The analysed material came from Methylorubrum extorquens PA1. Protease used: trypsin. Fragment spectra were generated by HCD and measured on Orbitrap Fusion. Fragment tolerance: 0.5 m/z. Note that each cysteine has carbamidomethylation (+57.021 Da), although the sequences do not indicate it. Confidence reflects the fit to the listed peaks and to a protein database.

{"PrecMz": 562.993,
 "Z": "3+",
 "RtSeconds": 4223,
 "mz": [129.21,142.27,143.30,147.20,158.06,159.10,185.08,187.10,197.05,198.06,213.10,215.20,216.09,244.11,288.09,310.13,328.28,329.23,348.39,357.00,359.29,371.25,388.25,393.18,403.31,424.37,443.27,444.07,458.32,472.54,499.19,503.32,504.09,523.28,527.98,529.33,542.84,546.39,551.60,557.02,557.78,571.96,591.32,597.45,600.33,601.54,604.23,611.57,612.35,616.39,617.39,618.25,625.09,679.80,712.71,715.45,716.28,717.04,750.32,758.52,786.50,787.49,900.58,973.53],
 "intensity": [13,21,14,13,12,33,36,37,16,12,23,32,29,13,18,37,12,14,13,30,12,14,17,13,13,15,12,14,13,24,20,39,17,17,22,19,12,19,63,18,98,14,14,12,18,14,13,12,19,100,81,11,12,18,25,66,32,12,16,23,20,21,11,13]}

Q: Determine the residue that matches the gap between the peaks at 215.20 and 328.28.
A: Observed difference: 113.08. Matching residue: leucine or isoleucine (L/I). Residue mass: 113.08.

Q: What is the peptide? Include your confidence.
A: ITIVTTGTNAVIDQIK
Match confidence: almost certain, 99%
Not ruled out: none close

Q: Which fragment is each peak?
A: 147.20 [y1], 187.10 [a2], 215.20 [b2], 328.28 [b3], 371.25 [y3-NH3], 388.25 [y3], 503.32 [y4], 557.02 [prec-H2O^3], 616.39 [y5], 715.45 [y6], 716.28 [y6 13C], 786.50 [y7], 787.49 [b8 or y15^2], 900.58 [y8]

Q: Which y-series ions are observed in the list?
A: y1, y3, y4, y5, y6, y7 and y8.

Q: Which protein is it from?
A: Acetolactate synthase small subunit (ilvN, A0A1S1P219), residues 64 to 79.

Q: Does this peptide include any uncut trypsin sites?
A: It has none.